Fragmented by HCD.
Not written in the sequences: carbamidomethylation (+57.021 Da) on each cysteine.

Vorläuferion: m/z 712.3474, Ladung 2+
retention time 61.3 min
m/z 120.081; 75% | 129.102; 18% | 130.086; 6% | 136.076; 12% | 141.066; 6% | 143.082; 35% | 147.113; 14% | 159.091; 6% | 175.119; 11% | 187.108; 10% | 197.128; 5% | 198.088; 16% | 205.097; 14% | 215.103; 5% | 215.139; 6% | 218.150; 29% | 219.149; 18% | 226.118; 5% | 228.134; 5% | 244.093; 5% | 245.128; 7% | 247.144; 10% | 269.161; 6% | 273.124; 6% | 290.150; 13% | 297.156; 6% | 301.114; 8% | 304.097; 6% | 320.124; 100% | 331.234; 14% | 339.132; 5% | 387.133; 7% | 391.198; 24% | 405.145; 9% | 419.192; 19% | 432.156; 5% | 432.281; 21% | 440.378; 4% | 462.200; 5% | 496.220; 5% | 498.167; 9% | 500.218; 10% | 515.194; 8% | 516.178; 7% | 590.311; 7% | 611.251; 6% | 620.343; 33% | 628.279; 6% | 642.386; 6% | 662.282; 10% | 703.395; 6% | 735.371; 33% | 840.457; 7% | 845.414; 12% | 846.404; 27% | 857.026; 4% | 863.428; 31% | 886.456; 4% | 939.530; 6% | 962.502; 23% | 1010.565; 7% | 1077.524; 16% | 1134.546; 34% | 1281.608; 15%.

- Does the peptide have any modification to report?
  Yes. On the peptide: carbamylation on the N-terminus.

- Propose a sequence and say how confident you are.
    [Carbamyl]-VFGDVQDGMTIAK 99%

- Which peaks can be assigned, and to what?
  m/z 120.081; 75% [imm F] | 129.102; 18% [y1-H2O] | 130.086; 6% [y1-NH3] | 136.076; 12% [none] | 141.066; 6% [none] | 143.082; 35% [b1] | 147.113; 14% [y1] | 159.091; 6% [none] | 175.119; 11% [none] | 187.108; 10% [DV-CO internal] | 197.128; 5% [TI-H2O internal] | 198.088; 16% [none] | 205.097; 14% [FG internal] | 215.103; 5% [DV internal] | 215.139; 6% [TI internal] | 218.150; 29% [y2] | 219.149; 18% [none] | 226.118; 5% [none] | 228.134; 5% [VQ internal] | 244.093; 5% [QD internal] | 245.128; 7% [none] | 247.144; 10% [none] | 269.161; 6% [none] | 273.124; 6% [none] | 290.150; 13% [b2] | 297.156; 6% [none] | 301.114; 8% [QDG internal] | 304.097; 6% [DGM internal] | 320.124; 100% [FGD internal] | 331.234; 14% [y3] | 339.132; 5% [none] | 387.133; 7% [none] | 391.198; 24% [none] | 405.145; 9% [DGMT internal] | 419.192; 19% [FGDV internal] | 432.156; 5% [QDGM internal] | 432.281; 21% [y4] | 440.378; 4% [none] | 462.200; 5% [b4] | 496.220; 5% [none] | 498.167; 9% [none] | 500.218; 10% [none] | 515.194; 8% [none] | 516.178; 7% [none] | 590.311; 7% [none] | 611.251; 6% [none] | 620.343; 33% [y6] | 628.279; 6% [none] | 642.386; 6% [none] | 662.282; 10% [none] | 703.395; 6% [none] | 735.371; 33% [y7] | 840.457; 7% [none] | 845.414; 12% [y8-H2O] | 846.404; 27% [y8-NH3] | 857.026; 4% [none] | 863.428; 31% [y8] | 886.456; 4% [none] | 939.530; 6% [none] | 962.502; 23% [y9] | 1010.565; 7% [none] | 1077.524; 16% [y10] | 1134.546; 34% [y11] | 1281.608; 15% [y12].

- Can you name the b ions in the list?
  b1, b2 and b4.

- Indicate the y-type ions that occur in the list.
  y1, y2, y3, y4, y6, y7, y8, y9, y10, y11 and y12.

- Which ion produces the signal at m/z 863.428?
  The ion y8 accounts for m/z 863.428: the last 8 residues (QDGMTIAK), charge 1+.

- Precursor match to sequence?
  theoretical_mz=712.3479; error=-0.7 ppm.